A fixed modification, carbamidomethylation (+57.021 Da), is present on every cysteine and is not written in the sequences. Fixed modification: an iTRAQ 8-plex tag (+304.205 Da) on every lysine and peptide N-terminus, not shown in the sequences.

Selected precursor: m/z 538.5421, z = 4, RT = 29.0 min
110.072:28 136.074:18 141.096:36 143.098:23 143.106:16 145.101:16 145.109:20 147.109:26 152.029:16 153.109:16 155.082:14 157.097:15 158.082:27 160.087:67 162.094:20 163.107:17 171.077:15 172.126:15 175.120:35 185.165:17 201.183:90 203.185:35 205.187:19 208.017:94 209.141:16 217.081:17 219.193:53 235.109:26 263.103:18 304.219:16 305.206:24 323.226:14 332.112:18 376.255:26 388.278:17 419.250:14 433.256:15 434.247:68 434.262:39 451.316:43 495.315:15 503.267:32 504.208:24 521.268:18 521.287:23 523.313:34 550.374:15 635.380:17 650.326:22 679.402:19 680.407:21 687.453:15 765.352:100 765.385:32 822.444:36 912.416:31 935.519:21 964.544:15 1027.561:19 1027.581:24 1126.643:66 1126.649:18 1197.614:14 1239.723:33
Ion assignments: 175.12 is y1 +R | 304.22 is y2^2 +K | 1027.58 is y5 +EQY | 1126.65 is y6 +V | 1239.72 is y7 +I | 434.26 is b1 +E | 521.29 is b2 +S | 650.33 is b3 +E | 765.35 is b4 +D | 912.42 is b5 +F | 136.07 is imm(Y)
Possible peptides:
  ESEDFIVEQYKR (99%)
Chemical formula: C82[13C]14H151N23[15N]2O30; Theoretical neutral mass: 2150.1469 Da; Bond coverage: 9 of 11; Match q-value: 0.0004; Taxon: Mus musculus

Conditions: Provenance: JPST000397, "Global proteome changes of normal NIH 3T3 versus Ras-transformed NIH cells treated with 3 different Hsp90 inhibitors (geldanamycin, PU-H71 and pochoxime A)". The sample was taken from Mus musculus. The sample: material: cultured fibroblast cells; time: 24 h treatment; medium: DMEM with 10% fetal bovine serum; mixed in run: normal NIH-3T3 and Ras-transformed NIH-3T3 cells treated with vehicle (DMSO), geldanamycin, PU-H71 or pochoxime A. Protein cleavage by trypsin. Instrument of acquisition: TripleTOF 5600.